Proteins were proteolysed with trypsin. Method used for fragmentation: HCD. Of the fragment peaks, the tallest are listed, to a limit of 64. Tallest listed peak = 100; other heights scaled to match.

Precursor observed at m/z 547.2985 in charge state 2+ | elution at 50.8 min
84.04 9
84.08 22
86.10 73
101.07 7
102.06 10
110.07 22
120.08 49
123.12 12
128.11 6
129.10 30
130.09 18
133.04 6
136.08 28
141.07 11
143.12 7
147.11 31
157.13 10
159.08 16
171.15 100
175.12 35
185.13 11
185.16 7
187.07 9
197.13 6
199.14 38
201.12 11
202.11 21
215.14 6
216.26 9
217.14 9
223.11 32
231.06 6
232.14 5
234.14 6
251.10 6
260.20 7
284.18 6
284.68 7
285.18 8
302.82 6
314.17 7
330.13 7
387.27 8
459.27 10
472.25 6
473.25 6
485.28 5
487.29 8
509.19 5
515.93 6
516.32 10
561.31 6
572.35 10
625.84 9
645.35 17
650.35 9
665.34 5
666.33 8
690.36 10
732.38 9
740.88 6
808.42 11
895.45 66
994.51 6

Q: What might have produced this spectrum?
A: VVSYEEIVR (high, 99%)

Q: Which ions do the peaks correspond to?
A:
84.04  imm(E-H2O)
86.10  imm(L/I)
102.06  imm(E)
136.08  imm(Y)
171.15  a_2
175.12  y_1
199.14  b_2
223.11  int SY-CO
251.10  int SY
314.17  y_5-H2O^2
387.27  y_3
509.19  int SYEE
645.35  y_5
808.42  y_6
895.45  y_7

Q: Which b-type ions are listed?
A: b2.